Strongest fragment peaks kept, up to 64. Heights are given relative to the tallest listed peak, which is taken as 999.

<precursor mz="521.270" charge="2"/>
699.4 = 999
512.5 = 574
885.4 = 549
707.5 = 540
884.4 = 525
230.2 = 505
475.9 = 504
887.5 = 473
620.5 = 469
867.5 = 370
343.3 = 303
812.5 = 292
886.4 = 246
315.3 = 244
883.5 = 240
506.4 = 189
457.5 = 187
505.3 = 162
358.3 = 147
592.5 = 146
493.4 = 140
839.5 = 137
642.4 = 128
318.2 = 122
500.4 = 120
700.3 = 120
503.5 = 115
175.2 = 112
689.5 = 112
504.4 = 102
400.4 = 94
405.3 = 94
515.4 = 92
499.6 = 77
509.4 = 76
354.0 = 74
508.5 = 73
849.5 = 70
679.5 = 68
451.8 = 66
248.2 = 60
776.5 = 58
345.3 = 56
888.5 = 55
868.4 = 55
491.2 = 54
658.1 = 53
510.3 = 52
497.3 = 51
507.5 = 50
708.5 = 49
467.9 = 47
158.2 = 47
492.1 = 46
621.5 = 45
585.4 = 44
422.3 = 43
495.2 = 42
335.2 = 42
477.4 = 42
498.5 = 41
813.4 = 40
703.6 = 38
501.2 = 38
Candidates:
* [+229.1629]-IGGYSC[+57.0215]R (confidence 99%)
Modifications: a TMT 6/10/11-plex tag on the N-terminus and carbamidomethylation on C6; Theoretical neutral mass: 1040.5276 Da; Bond coverage: 6 of 6; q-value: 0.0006; Measured neutral mass: 1040.525 Da
Labelled peaks:
- y1, 175.2
- y2, 335.2
- y3, 422.3
- y4, 585.4
- y5, 642.4
- y6, 699.4
- b1, 343.3
- b2, 400.4
- b3, 457.5
- b4, 620.5
- b5, 707.5
- b6, 867.5
- y1-NH3, 158.2
- y2-NH3, 318.2
- y3-NH3, 405.3
- b5-H2O, 689.5
- b6-H2O, 849.5
- a1, 315.3
- a4, 592.5
- a5, 679.5
- a6, 839.5
- p-H2O^2+, 512.5
- b4 isotope, 621.5
- y6 isotope, 700.3
- b5 isotope, 708.5
- b6 isotope, 868.4

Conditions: Biological source: Homo sapiens. The digestion used trypsin. Instrument and fragmentation method: Orbitrap Fusion Lumos, CID. Low-resolution MS/MS; allow 0.5 m/z on fragment masses.